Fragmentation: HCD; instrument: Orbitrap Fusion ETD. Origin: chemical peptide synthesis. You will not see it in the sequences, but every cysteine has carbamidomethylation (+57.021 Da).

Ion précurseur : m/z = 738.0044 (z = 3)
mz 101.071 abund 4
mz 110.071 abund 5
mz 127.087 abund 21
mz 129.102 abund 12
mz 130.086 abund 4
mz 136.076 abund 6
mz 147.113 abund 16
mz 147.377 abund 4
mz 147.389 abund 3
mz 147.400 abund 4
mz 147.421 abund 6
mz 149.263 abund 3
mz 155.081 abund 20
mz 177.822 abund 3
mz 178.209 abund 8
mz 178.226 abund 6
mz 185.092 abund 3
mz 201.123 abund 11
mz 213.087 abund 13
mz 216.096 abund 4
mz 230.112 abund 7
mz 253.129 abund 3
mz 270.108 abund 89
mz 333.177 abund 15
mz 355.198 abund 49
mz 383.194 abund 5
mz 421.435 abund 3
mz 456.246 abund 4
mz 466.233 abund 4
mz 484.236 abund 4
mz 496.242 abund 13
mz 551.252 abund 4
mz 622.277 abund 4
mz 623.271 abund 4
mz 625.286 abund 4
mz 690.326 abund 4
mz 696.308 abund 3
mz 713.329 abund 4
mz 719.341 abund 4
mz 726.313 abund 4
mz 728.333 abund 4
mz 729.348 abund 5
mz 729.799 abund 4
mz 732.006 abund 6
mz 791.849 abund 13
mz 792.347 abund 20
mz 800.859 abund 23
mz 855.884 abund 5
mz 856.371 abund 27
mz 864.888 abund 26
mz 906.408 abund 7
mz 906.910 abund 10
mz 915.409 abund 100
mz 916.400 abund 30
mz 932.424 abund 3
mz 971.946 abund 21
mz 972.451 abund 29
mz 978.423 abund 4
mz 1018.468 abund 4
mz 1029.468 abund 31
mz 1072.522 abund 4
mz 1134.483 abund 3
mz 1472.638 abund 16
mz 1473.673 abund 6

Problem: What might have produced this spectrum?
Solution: GPDITQQPCARYEAEYGEK
Estimated probability: 99%

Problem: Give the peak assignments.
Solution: 101.071 is Q immonium, 127.087 is a2, 129.102 is y1-H2O, 130.086 is y1-NH3, 136.076 is Y immonium, 147.113 is y1, 155.081 is b2, 185.092 is internal PD-CO, 213.087 is internal PD, 230.112 is internal TQ, 270.108 is b3, 333.177 is y3, 355.198 is a4, 383.194 is b4, 456.246 is a5, 466.233 is b5-H2O, 484.236 is b5, 496.242 is y4, 625.286 is y5, 696.308 is y6, 732.006 is precursor-H2O³⁺, 791.849 is y13-H2O²⁺, 792.347 is y13-NH3²⁺, 800.859 is y13²⁺, 855.884 is y14-H2O²⁺, 856.371 is y14-NH3²⁺, 864.888 is y14²⁺, 906.408 is y15-H2O²⁺, 906.910 is y15-NH3²⁺, 915.409 is y15²⁺, 971.946 is y16²⁺, 972.451 is y16²⁺ isotope, 1029.468 is y17²⁺, 1472.638 is y12

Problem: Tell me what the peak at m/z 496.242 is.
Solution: The peak at m/z 496.242 is y4: the last 4 residues (YGEK), charge 1+.

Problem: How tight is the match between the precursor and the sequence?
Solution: Compared with the calculated m/z (738.0040), the error amounts to +0.5 ppm.

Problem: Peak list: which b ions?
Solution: b2, b3, b4 and b5.